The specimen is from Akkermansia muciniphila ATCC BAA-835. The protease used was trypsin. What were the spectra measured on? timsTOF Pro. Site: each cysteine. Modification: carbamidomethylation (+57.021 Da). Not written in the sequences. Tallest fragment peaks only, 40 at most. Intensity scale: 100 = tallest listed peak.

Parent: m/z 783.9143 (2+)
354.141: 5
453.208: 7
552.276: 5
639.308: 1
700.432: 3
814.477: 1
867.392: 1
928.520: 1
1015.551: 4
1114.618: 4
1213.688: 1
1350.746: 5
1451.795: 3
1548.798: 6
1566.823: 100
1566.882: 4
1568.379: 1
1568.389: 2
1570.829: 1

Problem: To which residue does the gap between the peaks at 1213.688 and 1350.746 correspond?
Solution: The peaks are 137.058 apart, matching histidine (H) with residue mass 137.059.

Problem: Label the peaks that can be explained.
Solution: 700.432 (y6), 814.477 (y7 +N), 928.520 (y8 +N), 1015.551 (y9 +S), 1114.618 (y10 +V), 1213.688 (y11 +V), 1350.746 (y12 +H), 1451.795 (y13 +T), 354.141 (b3 +DTH), 453.208 (b4 +V), 552.276 (b5 +V), 639.308 (b6 +S), 867.392 (b8 +NN), 1566.823 (precursor)

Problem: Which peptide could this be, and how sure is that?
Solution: DTHVVSNNPTLLTR 99%